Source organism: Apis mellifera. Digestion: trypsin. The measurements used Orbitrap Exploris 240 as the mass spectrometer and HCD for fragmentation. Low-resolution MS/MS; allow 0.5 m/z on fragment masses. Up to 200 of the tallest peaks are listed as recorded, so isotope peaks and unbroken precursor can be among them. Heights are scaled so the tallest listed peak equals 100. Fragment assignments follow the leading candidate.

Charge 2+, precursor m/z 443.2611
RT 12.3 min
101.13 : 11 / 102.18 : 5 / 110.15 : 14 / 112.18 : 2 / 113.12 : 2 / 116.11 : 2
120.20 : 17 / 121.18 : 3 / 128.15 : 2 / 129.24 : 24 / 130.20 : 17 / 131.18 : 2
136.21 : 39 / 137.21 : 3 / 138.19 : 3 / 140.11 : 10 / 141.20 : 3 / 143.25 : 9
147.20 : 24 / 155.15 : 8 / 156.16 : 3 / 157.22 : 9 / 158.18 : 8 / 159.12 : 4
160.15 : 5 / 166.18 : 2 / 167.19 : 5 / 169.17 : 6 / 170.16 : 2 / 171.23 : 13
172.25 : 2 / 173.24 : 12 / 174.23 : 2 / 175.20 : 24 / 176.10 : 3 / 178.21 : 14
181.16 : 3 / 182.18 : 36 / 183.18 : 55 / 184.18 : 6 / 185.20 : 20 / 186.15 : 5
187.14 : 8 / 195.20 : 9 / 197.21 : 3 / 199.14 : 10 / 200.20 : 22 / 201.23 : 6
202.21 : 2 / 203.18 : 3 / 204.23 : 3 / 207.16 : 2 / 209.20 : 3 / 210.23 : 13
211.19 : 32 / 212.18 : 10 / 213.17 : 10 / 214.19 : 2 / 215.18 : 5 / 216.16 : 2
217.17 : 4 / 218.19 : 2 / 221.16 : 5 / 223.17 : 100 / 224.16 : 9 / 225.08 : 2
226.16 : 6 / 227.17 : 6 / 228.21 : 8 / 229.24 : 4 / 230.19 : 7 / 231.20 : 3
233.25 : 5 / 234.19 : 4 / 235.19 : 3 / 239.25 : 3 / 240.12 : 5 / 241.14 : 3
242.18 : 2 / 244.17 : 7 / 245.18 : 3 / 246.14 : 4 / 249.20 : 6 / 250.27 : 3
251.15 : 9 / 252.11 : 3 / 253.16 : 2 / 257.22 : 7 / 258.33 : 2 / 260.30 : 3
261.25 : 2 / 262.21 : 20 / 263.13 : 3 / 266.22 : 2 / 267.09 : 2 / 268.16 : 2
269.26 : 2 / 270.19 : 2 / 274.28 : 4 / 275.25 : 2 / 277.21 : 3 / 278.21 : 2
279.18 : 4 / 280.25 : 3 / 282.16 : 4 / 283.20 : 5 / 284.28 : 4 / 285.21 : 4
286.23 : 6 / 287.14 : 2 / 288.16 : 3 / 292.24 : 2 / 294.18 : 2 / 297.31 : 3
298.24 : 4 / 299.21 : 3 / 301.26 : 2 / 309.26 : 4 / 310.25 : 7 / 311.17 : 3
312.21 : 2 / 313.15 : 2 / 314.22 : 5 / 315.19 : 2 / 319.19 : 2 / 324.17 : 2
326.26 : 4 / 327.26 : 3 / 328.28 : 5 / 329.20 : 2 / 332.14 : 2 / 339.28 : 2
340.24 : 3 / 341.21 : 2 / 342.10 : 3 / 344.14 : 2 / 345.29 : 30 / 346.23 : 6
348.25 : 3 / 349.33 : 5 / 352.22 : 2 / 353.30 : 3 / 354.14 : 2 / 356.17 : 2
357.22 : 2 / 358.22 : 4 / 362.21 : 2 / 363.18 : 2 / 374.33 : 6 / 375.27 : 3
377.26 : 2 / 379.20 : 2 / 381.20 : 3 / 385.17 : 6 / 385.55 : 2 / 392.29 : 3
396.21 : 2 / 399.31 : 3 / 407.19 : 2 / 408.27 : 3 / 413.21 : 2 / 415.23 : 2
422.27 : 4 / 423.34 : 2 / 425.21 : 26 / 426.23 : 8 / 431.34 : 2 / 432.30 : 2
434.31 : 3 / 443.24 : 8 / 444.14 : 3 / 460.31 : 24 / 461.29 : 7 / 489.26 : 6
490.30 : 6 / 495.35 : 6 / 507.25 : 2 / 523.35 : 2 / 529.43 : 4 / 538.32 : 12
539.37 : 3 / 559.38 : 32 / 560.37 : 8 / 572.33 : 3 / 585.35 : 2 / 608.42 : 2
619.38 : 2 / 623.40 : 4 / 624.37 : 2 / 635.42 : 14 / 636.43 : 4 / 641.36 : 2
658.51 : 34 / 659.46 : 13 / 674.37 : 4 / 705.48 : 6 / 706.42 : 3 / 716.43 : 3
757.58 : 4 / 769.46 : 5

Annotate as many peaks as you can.
y(1) at 175.20, y(2) at 274.28, y(3) at 345.29, y(4) at 460.31, y(5) at 559.38, y(6) at 658.51, b(2) at 228.21, y(1)-H2O at 157.22, b(2)-H2O at 210.23, b(2)-NH3 at 211.19, b(3)-H2O at 309.26, b(3)-NH3 at 310.25, b(5)-H2O at 523.35, a(1) at 101.13, a(2) at 200.20, y(4) iso1 at 461.29, y(5) iso1 at 560.37, y(6) iso1 at 659.46

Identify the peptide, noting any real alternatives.
QVVVDAVR, 99%